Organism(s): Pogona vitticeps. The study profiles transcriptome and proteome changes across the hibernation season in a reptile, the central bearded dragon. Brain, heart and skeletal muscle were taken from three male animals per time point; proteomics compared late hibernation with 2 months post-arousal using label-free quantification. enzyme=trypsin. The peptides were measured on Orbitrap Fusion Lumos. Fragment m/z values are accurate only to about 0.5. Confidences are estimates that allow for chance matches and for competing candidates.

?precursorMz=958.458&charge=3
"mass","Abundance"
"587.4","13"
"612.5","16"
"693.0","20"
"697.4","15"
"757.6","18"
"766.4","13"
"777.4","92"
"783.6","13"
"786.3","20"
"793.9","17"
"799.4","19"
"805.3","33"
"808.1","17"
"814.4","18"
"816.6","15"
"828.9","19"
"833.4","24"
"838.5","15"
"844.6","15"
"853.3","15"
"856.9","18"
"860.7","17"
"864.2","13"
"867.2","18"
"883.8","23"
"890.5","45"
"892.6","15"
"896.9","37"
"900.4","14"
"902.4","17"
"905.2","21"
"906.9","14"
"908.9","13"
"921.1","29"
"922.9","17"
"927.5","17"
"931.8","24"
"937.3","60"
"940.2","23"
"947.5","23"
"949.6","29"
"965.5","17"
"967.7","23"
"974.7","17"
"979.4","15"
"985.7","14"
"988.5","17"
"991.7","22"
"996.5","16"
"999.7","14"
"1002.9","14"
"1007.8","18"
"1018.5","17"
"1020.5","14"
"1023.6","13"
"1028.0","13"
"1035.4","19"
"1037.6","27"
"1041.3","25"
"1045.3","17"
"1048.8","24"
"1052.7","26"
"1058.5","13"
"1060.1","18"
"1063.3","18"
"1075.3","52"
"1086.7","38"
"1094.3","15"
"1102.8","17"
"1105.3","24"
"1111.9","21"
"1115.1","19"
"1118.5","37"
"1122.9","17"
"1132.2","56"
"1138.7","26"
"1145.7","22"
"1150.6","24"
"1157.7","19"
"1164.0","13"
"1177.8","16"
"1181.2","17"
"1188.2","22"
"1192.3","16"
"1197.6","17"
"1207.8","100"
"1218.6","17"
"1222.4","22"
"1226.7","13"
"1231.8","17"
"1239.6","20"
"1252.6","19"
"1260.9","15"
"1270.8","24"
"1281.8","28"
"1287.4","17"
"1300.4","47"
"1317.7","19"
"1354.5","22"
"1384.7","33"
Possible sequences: {"LAKGEIIGC(cam)FGLTEPNHGSDPGSMETR": "confident, 99%"}
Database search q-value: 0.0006
Protein: Glutaryl-CoA dehydrogenase, mitochondrial (GCDH, A0ABM5FQI7)
Residues: 172-198
Taxon: Pogona vitticeps
Measured neutral mass: 2872.352 Da
Order taken from the database: L1-G4, G8-L12, N16-G18, P21-R27
Explained peaks: 612.5 = b6, 693.0 = y13++, 757.6 = y14++, 777.4 = y7, 793.9 = b15++, 808.1 = y15++, 979.4 = y9, 991.7 = b19++, 1075.3 = y20++, 1188.2 = y22++, 1252.6 = y23++, 1287.4 = y12, 1384.7 = y13